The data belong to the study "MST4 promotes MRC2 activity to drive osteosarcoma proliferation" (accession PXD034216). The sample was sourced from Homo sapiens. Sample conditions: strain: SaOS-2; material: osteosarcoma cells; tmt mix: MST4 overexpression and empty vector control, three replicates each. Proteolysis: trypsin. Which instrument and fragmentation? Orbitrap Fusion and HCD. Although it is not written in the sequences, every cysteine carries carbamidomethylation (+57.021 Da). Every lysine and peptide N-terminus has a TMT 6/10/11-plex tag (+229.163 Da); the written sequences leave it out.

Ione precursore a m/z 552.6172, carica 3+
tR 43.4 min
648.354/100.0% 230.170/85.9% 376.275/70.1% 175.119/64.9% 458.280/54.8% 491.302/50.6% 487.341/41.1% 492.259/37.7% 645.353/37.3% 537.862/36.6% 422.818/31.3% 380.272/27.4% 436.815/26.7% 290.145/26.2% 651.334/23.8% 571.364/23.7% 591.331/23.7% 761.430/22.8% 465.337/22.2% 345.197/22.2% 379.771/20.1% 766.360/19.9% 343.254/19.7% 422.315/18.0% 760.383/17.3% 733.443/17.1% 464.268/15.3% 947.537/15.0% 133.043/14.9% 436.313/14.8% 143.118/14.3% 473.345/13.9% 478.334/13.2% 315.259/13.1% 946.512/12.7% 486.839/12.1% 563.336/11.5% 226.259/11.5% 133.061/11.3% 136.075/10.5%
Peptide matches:
#1 DFVGLEDCDK (prob. 99%)
Share of listed intensity explained: 39%; Bond coverage: 7 of 9; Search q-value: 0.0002; From protein: Intraflagellar transport protein 140 homolog (IFT140, Q96RY7); Order not shown by the fragments: F2-V3, L5-E6
Ion assignments: 648.354 b4, 230.170 tag ion, 376.275 y1, 491.302 y2, 651.334 y3, 591.331 b3, 345.197 b1, 766.360 y4, 464.268 a2, 133.043 Imm-C(cam), 563.336 a3